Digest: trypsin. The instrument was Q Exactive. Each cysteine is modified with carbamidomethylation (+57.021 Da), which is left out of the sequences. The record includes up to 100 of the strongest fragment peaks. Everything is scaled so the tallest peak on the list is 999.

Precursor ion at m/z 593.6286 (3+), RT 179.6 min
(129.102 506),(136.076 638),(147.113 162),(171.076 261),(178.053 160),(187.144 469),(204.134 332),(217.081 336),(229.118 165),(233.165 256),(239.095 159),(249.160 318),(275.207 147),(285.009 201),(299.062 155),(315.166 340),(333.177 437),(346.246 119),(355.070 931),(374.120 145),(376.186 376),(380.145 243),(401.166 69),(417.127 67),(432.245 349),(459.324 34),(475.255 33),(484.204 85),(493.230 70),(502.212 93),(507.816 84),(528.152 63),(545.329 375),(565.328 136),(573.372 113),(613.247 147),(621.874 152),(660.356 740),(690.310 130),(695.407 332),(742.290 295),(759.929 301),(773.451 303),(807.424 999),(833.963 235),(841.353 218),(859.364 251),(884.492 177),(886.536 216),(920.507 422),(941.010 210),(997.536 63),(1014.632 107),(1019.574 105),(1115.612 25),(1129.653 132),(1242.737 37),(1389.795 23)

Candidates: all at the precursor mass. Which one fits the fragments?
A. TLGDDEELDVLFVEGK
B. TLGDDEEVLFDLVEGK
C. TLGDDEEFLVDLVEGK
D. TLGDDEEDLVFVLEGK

TLGDDEEVLFDLVEGK, choice B. b and y ions that find a matching peak: 6 for A, 11 for B, 8 for C and 6 for D.

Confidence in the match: confident
Peak labels: 129.102: y1-H2O; 147.113: y1; 187.144: a2; 204.134: y2; 229.118: internal EV; 315.166: y3-H2O; 333.177: y3; 374.120: internal DEE; 376.186: internal LFD; 401.166: internal LGDD; 417.127: internal GDDE; 432.245: y4; 475.255: internal VLFD; 484.204: b5-H2O; 502.212: b5; 545.329: y5; 613.247: b6-H2O; 660.356: y6; 742.290: b7-H2O; 807.424: y7; 841.353: b8-H2O; 859.364: b8; 920.507: y8; 1019.574: y9